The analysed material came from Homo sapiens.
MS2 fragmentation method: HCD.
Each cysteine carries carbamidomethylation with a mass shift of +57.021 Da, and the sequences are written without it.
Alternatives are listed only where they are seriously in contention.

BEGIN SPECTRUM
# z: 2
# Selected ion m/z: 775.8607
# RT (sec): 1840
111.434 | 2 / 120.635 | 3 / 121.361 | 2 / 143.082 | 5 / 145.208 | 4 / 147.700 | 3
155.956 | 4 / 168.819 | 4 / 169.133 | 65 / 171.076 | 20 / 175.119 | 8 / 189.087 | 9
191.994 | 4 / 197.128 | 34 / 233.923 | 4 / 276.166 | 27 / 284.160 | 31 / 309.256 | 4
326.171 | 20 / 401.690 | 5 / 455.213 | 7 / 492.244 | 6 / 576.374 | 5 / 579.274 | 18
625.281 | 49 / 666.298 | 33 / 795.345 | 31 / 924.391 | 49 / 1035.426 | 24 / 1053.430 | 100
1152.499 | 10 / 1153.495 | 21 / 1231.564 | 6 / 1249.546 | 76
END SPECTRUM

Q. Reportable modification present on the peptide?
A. No modifications to list.

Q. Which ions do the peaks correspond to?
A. y1 +R = 175.12 | y2 +T = 276.17 | y4 +SE = 492.24 | y5 +S = 579.27 | y6 +S = 666.30 | y7 +E = 795.35 | y8 +E = 924.39 | y9 +E = 1053.43 | y10 +V = 1152.50 | y11 +P = 1249.55 | y11(2+) = 625.28 | b2 +ST = 189.09 | y9-18 = 1035.43 | b2-18 = 171.08 | b3-18 = 284.16 | internal PV-28 = 169.13 | internal PV = 197.13 | internal PVE = 326.17 | internal PVEE = 455.21

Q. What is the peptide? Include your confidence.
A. STLPVEEESSSETR 99%

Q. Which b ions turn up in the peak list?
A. b2.

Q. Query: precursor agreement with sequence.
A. Against the calculated m/z of 775.8627, the error is -2.5 ppm.

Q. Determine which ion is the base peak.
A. Peak at m/z 1053.430, assigned y9: the last 9 residues (EEESSSETR), charge 1+.

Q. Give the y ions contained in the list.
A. y1, y2, y4, y5, y6, y7, y8, y9, y10 and y11.